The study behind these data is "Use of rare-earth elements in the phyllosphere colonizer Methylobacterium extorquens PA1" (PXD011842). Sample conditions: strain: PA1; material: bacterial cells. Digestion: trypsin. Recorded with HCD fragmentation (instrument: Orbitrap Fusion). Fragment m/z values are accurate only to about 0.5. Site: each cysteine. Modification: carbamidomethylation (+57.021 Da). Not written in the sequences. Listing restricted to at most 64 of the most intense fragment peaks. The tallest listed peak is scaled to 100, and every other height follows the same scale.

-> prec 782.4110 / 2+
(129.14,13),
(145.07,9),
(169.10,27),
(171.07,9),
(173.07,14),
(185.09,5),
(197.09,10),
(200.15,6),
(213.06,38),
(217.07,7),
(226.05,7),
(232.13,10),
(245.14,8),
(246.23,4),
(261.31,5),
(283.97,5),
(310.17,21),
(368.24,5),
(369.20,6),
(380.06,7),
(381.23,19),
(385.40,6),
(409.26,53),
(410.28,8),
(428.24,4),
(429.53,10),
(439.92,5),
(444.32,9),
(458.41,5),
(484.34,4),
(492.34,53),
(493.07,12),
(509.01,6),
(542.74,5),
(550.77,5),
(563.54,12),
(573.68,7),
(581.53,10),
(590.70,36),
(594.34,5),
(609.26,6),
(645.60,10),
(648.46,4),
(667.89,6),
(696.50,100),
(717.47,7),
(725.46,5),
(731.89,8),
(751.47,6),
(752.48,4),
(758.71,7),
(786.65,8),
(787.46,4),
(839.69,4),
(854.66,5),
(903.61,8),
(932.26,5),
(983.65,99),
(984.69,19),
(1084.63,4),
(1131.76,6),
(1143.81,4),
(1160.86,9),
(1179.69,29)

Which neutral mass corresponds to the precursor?
Applying (m/z − 1.00728) × 2 yields 1562.807 Da.

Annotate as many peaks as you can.
y2 232.13, y6 645.60, y9 983.65, y9^2 492.34, y11 1179.69, y11^2 590.70, y13^2 696.50, y14^2 731.89, b2 173.07, b4 385.40, b6-H2O 563.54, a2 145.07, b6 or y11-H2O^2 581.53, y9 iso1 984.69

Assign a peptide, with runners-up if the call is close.
  TAPDPVPQIALNDGR (0.99)

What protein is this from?
Oxidoreductase (BK022_00745, A0A1S1P982), residues 2 to 16 (other genes whose proteins hold it: 2).

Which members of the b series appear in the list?
b2 and b4.

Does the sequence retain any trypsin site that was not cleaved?
The peptide contains none.

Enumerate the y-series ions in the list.
y2, y6, y9, y11, y13 and y14.